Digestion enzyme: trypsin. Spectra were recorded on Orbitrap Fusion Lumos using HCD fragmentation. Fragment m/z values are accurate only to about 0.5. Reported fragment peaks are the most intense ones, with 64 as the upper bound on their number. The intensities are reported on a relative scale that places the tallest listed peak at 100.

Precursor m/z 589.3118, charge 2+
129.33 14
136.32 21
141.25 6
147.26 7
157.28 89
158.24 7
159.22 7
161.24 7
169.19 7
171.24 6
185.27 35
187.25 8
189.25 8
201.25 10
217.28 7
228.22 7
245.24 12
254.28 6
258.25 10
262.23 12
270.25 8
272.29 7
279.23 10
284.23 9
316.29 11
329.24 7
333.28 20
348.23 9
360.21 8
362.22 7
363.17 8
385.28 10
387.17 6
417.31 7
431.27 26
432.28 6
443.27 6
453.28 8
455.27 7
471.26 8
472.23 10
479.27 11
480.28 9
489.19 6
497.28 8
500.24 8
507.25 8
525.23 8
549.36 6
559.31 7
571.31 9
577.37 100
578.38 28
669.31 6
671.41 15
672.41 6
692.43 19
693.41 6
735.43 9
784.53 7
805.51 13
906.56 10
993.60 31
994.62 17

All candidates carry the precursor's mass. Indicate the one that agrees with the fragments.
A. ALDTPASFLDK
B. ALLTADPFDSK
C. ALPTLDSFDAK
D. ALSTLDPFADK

ALSTLDPFADK, option D. Count of matched b and y ions: 5 for A, 4 for B, 7 for C and 13 for D.

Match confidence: 0.99
Annotation: 577.37 (y5+); 157.28 (a2+); 185.27 (b2+); 993.60 (y9+); 578.38 (y5+ isotope); 333.28 (y3+); 692.43 (y6+); 994.62 (y9+ isotope); 805.51 (y7+); 262.23 (y2+); 245.24 (y2-NH3+); 316.29 (y3-NH3+); 906.56 (y8+); 497.28 (y9++); 147.26 (y1+); 559.31 (y5-H2O+); 272.29 (b3+); 254.28 (b3-H2O+); 693.41 (y6+ isotope)